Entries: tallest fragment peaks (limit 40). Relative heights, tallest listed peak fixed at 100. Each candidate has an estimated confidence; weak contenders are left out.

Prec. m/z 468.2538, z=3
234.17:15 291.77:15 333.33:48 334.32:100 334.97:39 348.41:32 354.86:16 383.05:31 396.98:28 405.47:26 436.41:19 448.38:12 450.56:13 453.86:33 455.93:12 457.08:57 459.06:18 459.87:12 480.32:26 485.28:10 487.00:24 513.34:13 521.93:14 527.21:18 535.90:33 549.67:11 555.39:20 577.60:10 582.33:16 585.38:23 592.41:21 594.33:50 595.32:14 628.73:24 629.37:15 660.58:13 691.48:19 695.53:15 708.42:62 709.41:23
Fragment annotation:
* 234.17 = y2 +SK
* 333.33 = y3 +V
* 480.32 = y4 +F
* 594.33 = y5 +N
* 708.42 = y6 +N
* 354.86 = y6 2+
* 485.28 = b4
* 582.33 = b5 +P
* 291.77 = b5 2+
* 348.41 = b6 2+ +I
* 405.47 = b7 2+ +N
* 535.90 = b9 2+ +NF
* 595.32 = y5 iso1
* 709.41 = y6 iso1
Top hit: AYHLPINNFVSK - 99%
Modifications: none
Formula: C66H99N17O17
Precursor mass error: -0.7 ppm
Cleavages seen: 7 of 11

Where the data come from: The study covers Bathymodiolus thermophilus and Bathymodiolus azoricus. Recorded for this sample: material: gill tissue. enzyme=trypsin. Fragments were measured at unit resolution, so match them within 0.5 m/z.